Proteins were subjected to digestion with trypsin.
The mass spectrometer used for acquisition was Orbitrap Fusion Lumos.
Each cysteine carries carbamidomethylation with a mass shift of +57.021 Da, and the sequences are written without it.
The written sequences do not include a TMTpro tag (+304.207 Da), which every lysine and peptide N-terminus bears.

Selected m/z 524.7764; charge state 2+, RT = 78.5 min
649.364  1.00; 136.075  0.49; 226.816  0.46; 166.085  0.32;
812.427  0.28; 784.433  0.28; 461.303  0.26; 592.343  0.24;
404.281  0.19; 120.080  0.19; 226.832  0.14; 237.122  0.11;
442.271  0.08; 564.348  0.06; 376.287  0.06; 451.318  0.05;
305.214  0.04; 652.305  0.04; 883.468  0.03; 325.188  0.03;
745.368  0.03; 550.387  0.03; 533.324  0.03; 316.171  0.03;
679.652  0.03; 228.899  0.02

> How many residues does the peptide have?
It has 7 residues.

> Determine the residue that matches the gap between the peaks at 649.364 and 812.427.
The observed gap, 163.063, agrees with the residue mass of tyrosine (Y), 163.063.

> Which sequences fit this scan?
VGMGYAF
Assignment confidence: very high

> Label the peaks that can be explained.
ion	m/z
Imm-F	120.08
Imm-Y	136.08
y1	166.09
y2	237.12
whole tag	305.21
a1	376.29
b1	404.28
b2	461.30
a3	564.35
b3	592.34
b4	649.36
a5	784.43
b5	812.43
b6	883.47

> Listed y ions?
y1 and y2.